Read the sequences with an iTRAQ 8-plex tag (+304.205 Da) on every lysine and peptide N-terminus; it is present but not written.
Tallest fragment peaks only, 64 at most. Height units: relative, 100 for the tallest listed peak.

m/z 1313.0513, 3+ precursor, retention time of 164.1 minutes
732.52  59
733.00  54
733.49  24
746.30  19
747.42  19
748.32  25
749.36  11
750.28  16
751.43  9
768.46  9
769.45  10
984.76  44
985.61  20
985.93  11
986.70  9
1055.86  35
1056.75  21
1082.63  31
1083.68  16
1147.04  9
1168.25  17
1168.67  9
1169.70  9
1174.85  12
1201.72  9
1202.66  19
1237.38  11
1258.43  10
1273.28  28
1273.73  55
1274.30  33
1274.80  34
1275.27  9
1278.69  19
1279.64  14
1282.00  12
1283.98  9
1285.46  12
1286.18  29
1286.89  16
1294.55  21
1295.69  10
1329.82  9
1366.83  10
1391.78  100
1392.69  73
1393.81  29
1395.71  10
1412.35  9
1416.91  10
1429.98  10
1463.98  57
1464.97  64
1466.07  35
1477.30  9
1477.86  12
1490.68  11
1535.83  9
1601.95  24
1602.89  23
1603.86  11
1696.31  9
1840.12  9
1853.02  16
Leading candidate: TEADTEQQ(deam)ALPLPDLAEQFAPPDVAPPLLIK
How sure: unlikely
Alternatives: TEADTEQ(deam)QALPLPDLAEQFAPPDVAPPLLIK - unlikely; TEADTEQQALPLPDLAEQFAPPDVAPPLLIK via the M+1 peak - unlikely
Peak annotations (top candidate): y11(2+) = 732.52 | y6 = 984.76 | y6 isotope = 985.61 | y7 = 1055.86 | y7 isotope = 1056.75 | y19(2+) = 1168.25 | y21(2+) = 1273.28 | b21(2+) = 1286.18 | y22(2+) = 1329.82 | y10 = 1366.83 | y24(2+) = 1429.98 | y11 = 1463.98 | y11 isotope = 1464.97 | b25(2+) = 1477.30

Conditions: organism=Mus musculus. Digest: trypsin. The instrument in this experiment was Orbitrap Fusion; ions were fragmented by CID. Fragment masses are of low resolution, good to about 0.5 m/z.